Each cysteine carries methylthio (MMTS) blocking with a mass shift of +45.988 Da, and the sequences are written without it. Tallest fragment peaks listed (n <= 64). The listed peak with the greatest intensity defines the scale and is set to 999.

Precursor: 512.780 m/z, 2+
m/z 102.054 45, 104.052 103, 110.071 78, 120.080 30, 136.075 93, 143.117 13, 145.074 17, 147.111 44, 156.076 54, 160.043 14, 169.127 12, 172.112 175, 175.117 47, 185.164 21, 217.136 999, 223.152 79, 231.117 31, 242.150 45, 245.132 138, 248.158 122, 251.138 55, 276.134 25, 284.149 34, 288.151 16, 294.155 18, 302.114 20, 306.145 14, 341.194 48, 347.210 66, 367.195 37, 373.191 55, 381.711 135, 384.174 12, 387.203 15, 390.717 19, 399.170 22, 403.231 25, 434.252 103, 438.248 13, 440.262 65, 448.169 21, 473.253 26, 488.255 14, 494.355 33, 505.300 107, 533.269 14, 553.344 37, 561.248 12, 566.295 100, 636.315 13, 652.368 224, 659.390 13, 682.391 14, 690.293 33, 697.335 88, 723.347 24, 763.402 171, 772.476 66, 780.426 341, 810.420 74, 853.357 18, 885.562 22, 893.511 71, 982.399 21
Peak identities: 147.11 is y1 +K; 248.16 is y2 +T; 505.30 is y5 +ASV; 652.37 is y6 +F; 780.43 is y7 +Q; 390.72 is y7²⁺; 893.51 is y8 +I; 245.13 is b2 +MI; 373.19 is b3 +Q; 763.40 is y7-NH3; 381.71 is y7-H2O²⁺; 217.14 is a2; 242.15 is IQ internal; 276.13 is QF internal; 306.15 is FAS internal; 104.05 is immonium M; 120.08 is immonium F
Proposed peptides:
* MIQFASVTK | firm
Calculated monoisotopic mass: 1023.5423 Da
Intensity explained: 59%
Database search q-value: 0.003
Protein match: FABP domain-containing protein (HPBE_LOCUS7581, A0A183FKC6)
Precursor neutral mass: 1023.545 Da
Order not fixed by the main ion series: A5-V7

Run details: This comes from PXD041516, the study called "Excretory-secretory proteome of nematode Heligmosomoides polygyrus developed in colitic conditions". Organism: Heligmosomoides polygyrus bakeri. The study compares the excretory-secretory proteins of Heligmosomoides polygyrus bakeri fourth-stage larvae, males and females, that developed in mice with dextran sulphate sodium-induced colitis or in untreated control mice. Larvae were collected six days after infection, cultured by sex, and their secreted proteins identified by LC-MS/MS. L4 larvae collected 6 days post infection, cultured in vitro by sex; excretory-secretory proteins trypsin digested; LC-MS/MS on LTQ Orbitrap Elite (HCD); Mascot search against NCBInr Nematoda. Sample details: material: excretory-secretory products; time: L4 stage (6 days post infection). Proteins were cut into peptides with trypsin. The instrument in this experiment was LTQ Orbitrap Elite.